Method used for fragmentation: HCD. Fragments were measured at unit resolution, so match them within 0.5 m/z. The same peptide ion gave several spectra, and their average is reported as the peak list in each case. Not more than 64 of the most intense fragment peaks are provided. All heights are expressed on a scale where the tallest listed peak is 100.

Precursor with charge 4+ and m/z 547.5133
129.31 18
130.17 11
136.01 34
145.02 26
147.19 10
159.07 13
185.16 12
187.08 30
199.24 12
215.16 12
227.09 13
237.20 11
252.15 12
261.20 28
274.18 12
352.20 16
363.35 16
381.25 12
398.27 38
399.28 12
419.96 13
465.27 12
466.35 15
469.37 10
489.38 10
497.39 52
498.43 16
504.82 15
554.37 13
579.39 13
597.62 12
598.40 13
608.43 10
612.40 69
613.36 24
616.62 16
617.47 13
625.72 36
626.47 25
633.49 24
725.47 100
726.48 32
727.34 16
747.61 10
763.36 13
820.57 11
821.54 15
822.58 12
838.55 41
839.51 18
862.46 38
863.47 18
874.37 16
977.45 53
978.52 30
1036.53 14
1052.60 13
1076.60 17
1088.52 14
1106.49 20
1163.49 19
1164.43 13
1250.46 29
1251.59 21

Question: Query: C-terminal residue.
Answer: K, lysine.

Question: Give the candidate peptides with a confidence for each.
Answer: SGEDGGDRDFVDVLLDVHNK (almost certain)

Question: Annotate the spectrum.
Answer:
145.02: b2
147.19: y1
261.20: y2
274.18: b3
363.35: y6^2+
381.25: y3-NH3
398.27: y3
399.28: y3 isotope
419.96: y7^2+
469.37: y8^2+
497.39: y4
498.43: y4 isotope
612.40: y5
613.36: y5 isotope
625.72: b12^2+
725.47: y6
726.48: y6 isotope
820.57: y7-H2O
821.54: y7-NH3
838.55: y7
839.51: y7 isotope
862.46: y15-H2O^2+
1036.53: b10
1052.60: y9
1250.46: b12
1251.59: b12 isotope

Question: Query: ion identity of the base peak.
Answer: m/z 725.47 represents y6, namely the last 6 residues (LDVHNK), charge 1+.

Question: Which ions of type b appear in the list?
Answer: b2, b3, b10 and b12.

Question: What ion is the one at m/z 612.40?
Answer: What appears at m/z 612.40 is y5, namely the last 5 residues (DVHNK), charge 1+.